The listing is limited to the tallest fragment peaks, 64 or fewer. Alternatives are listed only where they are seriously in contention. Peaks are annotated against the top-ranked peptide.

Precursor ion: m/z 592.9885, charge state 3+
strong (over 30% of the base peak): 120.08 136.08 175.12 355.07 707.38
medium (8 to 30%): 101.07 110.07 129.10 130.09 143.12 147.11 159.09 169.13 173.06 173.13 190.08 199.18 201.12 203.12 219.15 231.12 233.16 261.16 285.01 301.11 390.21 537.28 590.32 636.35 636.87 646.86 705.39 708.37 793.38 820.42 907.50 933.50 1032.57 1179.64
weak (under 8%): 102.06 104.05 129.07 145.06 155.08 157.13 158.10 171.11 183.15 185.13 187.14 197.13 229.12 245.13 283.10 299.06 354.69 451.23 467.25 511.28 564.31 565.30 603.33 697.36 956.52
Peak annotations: y1 at 175.12, y6 at 705.39, y7 at 820.42, y8 at 933.50, y8^2 at 467.25, y9 at 1032.57, y10 at 1179.64, y10^2 at 590.32, y11^2 at 646.86, b2 at 173.06, b3 at 301.11, b3-18 at 283.10, a2 at 145.06, imm. Q at 101.07, imm. F at 120.08
Ranked matches:
  DGQAIIFVIDSSDKLR [99%]
Mods: none; Monoisotopic mass: 1775.9418 Da; Share of listed intensity explained: 34%; Bonds covered: 9 of 15; Protein match: ADP-ribosylation factor-like protein 6 (Arl6, O88848); Protein positions: 86-101; Species: Mus musculus; Residues whose order the peaks leave open: D1-G2, A4-I5, S11-L15

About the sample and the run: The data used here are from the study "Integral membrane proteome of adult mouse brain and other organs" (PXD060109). Sample: Mus musculus. Sample details: genotype: wild type; material: kidney; extract: integral membrane fraction (carbonate-extracted); time: adult. The protease here was trypsin.